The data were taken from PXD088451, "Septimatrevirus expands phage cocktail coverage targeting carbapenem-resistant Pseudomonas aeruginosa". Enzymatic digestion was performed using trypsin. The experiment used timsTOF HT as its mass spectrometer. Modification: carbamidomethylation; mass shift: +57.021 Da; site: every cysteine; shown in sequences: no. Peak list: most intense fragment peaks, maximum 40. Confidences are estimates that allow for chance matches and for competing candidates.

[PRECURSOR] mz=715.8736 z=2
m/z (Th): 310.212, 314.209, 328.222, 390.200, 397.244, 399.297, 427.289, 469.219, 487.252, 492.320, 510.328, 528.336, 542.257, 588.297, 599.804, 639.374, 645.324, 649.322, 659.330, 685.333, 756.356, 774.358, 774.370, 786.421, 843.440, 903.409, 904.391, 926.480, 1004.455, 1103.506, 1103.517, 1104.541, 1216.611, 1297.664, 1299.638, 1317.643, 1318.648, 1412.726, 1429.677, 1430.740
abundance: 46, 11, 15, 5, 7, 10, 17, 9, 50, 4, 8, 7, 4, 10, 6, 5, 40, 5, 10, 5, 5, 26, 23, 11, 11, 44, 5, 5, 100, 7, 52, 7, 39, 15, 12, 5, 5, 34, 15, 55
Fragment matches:
* 390.200 = y3
* 487.252 = y4
* 588.297 = y5
* 645.324 = y6
* 774.358 = y7
* 903.409 = y8
* 1004.455 = y9
* 1103.517 = y10
* 1216.611 = y11
* 1317.643 = y12
* 659.330 = y12(2+)
* 328.222 = b3
* 427.289 = b4
* 528.336 = b5
* 786.421 = b7
* 843.440 = b8
* 756.356 = y7-H2O
* 599.804 = y11-H2O(2+)
* 1299.638 = y12-H2O
* 310.212 = b3-H2O
* 510.328 = b5-H2O
* 639.374 = b6-H2O
* 926.480 = b9-H2O
* 399.297 = a4
* 1430.740 = precursor
* 314.209 = int(TLV)
* 1318.648 = y12 13C
Candidate sequences: {"ITLVTEEGTPNEK": "99%"}
Modifications: none | Explained intensity: 81% | Cleavages seen: 10 of 12 | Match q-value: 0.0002 | Stretches of unproven order: N11-K13